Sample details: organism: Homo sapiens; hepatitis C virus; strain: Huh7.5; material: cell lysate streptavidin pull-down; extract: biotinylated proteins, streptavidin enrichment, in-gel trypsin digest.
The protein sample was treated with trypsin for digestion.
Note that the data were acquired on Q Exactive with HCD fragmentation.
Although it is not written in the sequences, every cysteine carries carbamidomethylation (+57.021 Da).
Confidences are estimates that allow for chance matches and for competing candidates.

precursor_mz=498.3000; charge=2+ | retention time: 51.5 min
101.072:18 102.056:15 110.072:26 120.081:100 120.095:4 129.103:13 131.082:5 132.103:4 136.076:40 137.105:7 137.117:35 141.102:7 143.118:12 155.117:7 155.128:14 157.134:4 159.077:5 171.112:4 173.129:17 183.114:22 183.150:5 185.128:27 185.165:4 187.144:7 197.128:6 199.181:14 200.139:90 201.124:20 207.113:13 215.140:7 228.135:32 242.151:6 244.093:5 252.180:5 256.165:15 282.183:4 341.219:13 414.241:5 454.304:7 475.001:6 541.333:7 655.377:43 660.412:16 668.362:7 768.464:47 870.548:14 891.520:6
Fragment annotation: 185.128 y1 | 242.151 y2 | 454.304 y4 | 541.333 y5 | 655.377 y6 | 768.464 y7 | 228.135 b2 | 341.219 b3 | 200.139 a2
Interpretation: NLLNSVIGR[Label:13C(6)15N(4)] (confident)
Calculated mass: 994.5799 Da
Protein match: ATP-dependent RNA helicase DHX30 (DHX30, Q7L2E3)
Residues: 55-63